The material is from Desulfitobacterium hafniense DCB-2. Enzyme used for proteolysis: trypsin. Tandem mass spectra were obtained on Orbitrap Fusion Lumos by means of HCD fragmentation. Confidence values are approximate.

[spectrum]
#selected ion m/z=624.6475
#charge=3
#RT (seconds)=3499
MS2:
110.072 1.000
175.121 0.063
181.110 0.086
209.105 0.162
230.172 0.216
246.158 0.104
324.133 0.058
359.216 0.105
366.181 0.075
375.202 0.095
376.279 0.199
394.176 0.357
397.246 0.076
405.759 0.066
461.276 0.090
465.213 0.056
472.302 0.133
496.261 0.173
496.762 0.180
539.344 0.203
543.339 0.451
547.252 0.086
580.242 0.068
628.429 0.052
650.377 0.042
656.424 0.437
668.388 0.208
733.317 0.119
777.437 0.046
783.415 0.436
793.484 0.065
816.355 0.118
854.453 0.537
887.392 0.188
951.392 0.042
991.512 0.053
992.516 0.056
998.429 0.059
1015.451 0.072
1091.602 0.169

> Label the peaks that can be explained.
y_1 +R 175.121; y_2 +A 246.158; y_3 +E 375.202; y_5 +GD 547.252; y_7 +GE 733.317; y_9 +AM(+15.99) 951.392; b_1 +(+229.16)-E 359.216; b_2 +I 472.302; b_3 +A 543.339; b_4 +I 656.424; b_5 +H 793.484; b_5(2+) 397.246; b_6(2+) +Q 461.276; y_8-CH4SO 816.355; y_9-CH4SO 887.392; y_10-CH4SO 1015.451; a_4 628.429; immonium H 110.072; cleaved tag 230.172

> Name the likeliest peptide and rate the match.
(+229.16)-EIAIHQAM(+15.99)GEGDEAR
Assignment confidence: confident